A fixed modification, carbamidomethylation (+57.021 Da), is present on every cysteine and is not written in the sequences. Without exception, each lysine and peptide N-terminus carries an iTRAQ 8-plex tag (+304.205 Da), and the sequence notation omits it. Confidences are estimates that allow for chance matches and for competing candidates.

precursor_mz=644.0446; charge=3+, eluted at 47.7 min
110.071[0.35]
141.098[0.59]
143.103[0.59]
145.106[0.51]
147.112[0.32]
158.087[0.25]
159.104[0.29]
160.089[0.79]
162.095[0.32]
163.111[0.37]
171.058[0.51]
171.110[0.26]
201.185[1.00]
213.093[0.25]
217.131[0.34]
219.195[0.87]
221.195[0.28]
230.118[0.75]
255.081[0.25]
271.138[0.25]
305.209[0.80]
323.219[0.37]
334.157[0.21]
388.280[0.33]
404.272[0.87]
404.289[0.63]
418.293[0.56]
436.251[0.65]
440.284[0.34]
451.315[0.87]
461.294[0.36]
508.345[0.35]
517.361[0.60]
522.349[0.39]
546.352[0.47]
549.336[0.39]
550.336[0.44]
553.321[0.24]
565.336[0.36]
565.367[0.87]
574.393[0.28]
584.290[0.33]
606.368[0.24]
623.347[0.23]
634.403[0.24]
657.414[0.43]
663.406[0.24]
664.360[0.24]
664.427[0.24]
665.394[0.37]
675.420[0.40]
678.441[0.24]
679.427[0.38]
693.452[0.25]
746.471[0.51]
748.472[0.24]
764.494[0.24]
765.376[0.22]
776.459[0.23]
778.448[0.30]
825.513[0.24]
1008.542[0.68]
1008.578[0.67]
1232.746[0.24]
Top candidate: VLGTAFDPFLGGK (very strong, 99%)
Chemical formula: C77[13C]14H144N20[15N]2O23
Calculated mass: 1929.1185 Da
Error: -3.4 ppm
Intensity explained: 21%
Bonds covered: 10 of 12
Neutral mass: 1929.112 Da
Residues whose order the peaks leave open: T4-A5, F6-D7
Matched peaks: y1 (451.315), y3 (565.367), b7 (1008.578), b1 (404.289), b2 (517.361), b5 (746.471), b4-H2O (657.414), y2 (508.345), b3 (574.393), y4 (678.441), y5 (825.513)

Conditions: The sample was prepared from Mus musculus. The sample: material: cultured fibroblast cells; time: 24 h treatment; medium: DMEM with 10% fetal bovine serum; mixed in run: normal NIH-3T3 and Ras-transformed NIH-3T3 cells treated with vehicle (DMSO), geldanamycin, PU-H71 or pochoxime A. Protease: trypsin. Which instrument? TripleTOF 5600.